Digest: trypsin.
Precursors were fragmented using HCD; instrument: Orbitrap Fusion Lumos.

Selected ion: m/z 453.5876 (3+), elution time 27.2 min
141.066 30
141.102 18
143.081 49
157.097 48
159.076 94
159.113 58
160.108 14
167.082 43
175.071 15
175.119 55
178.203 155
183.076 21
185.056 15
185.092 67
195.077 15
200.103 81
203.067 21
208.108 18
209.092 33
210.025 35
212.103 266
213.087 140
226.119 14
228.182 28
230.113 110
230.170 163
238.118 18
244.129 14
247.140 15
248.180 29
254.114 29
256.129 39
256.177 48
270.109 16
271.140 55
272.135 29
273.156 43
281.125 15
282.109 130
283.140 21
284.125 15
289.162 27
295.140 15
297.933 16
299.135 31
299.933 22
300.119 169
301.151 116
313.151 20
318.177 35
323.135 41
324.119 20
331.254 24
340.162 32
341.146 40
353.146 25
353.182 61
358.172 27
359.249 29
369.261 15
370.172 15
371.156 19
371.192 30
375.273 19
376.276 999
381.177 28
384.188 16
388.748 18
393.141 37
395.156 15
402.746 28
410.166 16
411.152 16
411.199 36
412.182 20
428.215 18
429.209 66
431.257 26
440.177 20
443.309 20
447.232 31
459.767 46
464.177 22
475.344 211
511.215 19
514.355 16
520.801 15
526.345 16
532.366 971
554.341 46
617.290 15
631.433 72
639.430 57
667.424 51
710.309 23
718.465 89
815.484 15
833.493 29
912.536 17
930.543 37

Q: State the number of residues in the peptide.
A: The peptide is 12 residues long.

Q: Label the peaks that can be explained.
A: 376.276 y1 +K[+229.1629], 475.344 y2 +V, 532.366 y3 +G, 631.433 y4 +V, 718.465 y5 +S, 833.493 y6 +D, 930.543 y7 +P, 159.076 b2 +AS, 230.113 b3 +A, 301.151 b4 +A, 429.209 b5 +Q, 359.249 y1-17, 514.355 y3-18, 815.484 y6-18, 912.536 y7-18, 520.801 y8-18(2+), 141.066 b2-18, 212.103 b3-18, 283.140 b4-18, 411.199 b5-18, 412.182 b5-17, 710.309 b8-18, 273.156 a4, 143.081 AA internal, 157.097 VG internal, 175.071 DS-28 internal, 185.056 DS-18 internal, 185.092 PD-28 internal, 200.103 AQ internal, 203.067 DS internal, 213.087 PD internal, 226.119 QP internal, 244.129 SVG internal, 271.140 AAQ internal, 282.109 PDS-18 internal, 300.119 PDS internal, 341.146 QPD internal, 358.172 SAAQ internal, 230.170 tag ion

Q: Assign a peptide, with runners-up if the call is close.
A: ASAAQPDSVGVK[+229.1629] - 99%

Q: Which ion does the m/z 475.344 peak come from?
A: m/z: 475.344 | Ion: y2 | Description: the last 2 residues (VK), charge 1+

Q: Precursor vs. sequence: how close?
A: Taking 453.5874 as the calculated m/z, the error equals +0.4 ppm.

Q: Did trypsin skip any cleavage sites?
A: Zero.